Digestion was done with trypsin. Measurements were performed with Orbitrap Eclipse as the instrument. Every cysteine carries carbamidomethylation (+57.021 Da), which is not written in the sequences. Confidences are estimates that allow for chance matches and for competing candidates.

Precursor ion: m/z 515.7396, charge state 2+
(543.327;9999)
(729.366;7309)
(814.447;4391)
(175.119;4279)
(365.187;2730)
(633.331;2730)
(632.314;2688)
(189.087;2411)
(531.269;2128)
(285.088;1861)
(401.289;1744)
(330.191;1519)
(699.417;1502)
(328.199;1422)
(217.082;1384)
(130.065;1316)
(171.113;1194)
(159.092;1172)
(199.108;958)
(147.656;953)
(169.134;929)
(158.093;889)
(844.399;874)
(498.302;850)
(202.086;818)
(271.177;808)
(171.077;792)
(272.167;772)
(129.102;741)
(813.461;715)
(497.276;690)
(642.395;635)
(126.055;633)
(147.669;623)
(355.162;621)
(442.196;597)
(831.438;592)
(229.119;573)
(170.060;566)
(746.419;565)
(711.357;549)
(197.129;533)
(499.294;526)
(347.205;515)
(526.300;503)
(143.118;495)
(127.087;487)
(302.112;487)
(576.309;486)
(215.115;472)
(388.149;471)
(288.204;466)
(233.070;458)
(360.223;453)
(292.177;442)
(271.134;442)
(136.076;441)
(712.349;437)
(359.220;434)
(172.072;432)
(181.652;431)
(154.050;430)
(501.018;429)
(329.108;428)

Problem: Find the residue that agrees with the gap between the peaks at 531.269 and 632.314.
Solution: Taking the difference yields 101.045, in agreement with threonine (T), residue mass 101.048.

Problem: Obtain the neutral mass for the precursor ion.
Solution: The value is 1029.465 Da, the product of (m/z − 1.00728) and 2.

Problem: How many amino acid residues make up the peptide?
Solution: Residue count: 9.

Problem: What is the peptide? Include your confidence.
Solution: WDPTNGQGR 0.99

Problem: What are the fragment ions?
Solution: 729.366: y7; 175.119: y1; 365.187: y7²⁺; 632.314: y6; 531.269: y5; 159.092: imm W; 158.093: y1-NH3; 844.399: y8; 711.357: y7-H2O; 302.112: b2; 215.115: y2-NH3; 712.349: y7-NH3

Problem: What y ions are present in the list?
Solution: y1, y5, y6, y7 and y8.

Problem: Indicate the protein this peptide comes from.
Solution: Replicative DNA helicase DnaB (dnaB, P9WMR3), residues 629 to 637.

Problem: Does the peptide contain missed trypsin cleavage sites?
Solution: There are none.